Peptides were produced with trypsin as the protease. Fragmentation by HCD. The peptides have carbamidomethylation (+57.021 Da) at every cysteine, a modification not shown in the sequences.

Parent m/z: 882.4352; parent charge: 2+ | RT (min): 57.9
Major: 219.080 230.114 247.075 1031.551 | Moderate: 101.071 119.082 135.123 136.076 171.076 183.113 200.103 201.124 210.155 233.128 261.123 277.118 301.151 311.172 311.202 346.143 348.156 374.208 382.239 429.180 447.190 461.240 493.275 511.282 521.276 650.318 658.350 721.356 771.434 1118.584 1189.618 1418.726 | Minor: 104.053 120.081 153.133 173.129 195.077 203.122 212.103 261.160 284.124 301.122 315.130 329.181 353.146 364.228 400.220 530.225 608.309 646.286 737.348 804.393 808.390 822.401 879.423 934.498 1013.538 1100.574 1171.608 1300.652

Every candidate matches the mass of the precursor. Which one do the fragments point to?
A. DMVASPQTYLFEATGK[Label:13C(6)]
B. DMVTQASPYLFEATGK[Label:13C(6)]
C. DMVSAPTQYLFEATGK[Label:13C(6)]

Candidate B.

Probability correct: 99%
Ions assigned:
- y1, 153.13
- y2, 210.16
- y3, 311.20
- y4, 382.24
- y5, 511.28
- y6, 658.35
- y7, 771.43
- y8, 934.50
- y9, 1031.55
- y10, 1118.58
- y11, 1189.62
- y13, 1418.73
- b2, 247.08
- b3, 346.14
- b4, 447.19
- b6, 646.29
- y1-H2O, 135.12
- y4-H2O, 364.23
- y5-H2O, 493.28
- y9-H2O, 1013.54
- y10-H2O, 1100.57
- y11-H2O, 1171.61
- y12-NH3, 1300.65
- b4-H2O, 429.18
- a2, 219.08
- internal-VT-CO, 173.13
- internal-VT-H2O, 183.11
- internal-QA, 200.10
- internal-VT, 201.12
- internal-TQ-H2O, 212.10
- internal-TQ, 230.11
- internal-PY-CO, 233.13
- internal-PY, 261.12
- internal-LF, 261.16
- internal-FE, 277.12
- internal-TQA, 301.15
- internal-VTQ-H2O, 311.17
- internal-VTQ, 329.18
- internal-SPY, 348.16
- internal-PYL, 374.21
- internal-VTQA, 400.22
- internal-SPYL, 461.24
- internal-PYLF, 521.28
- internal-PYLFE, 650.32
- internal-PYLFEA, 721.36
- Q immonium, 101.07
- M immonium, 104.05
- F immonium, 120.08
- Y immonium, 136.08